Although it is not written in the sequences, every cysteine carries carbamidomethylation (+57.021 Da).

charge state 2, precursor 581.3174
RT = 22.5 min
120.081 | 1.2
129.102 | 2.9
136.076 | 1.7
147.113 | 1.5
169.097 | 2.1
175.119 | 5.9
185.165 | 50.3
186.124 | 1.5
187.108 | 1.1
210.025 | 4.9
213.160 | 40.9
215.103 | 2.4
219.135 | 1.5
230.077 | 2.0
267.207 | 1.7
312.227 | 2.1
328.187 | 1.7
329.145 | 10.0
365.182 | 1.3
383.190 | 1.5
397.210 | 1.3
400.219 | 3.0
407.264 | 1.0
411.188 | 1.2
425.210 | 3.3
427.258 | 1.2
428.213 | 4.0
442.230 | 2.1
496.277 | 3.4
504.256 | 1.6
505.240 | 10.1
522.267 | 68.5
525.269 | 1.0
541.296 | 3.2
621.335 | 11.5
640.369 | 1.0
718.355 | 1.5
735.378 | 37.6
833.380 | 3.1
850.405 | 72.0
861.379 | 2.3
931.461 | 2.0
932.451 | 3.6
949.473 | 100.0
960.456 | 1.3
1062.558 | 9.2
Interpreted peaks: imm. Y = 136.076 | y1 = 175.119 | a2 = 185.165 | int VD-CO = 187.108 | b2 = 213.160 | int VD = 215.103 | int DN = 230.077 | b3 = 312.227 | int LVD = 328.187 | int VDN = 329.145 | y3 = 425.210 | b4 = 427.258 | int VDNV = 428.213 | int LVDN = 442.230 | y4-H2O = 504.256 | y4-NH3 = 505.240 | y4 = 522.267 | b5 = 541.296 | y5 = 621.335 | b6 = 640.369 | y6-NH3 = 718.355 | y6 = 735.378 | y7-NH3 = 833.380 | y7 = 850.405 | y8-H2O = 931.461 | y8-NH3 = 932.451 | y8 = 949.473 | y9 = 1062.558
Matches:
* VLVDNVPSYR, 99%
Mods: none | Elemental formula: C52H84N14O16 | Monoisotopic mass: 1160.6190 Da | Explained intensity: 93% | Backbone bonds with an ion: 8 of 9 | Species: Acanthamoeba castellanii

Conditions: Sample species: Acanthamoeba castellanii str. Neff. Experimental condition: strain: Neff; material: purified mature cyst walls. Protein digestion was performed with trypsin.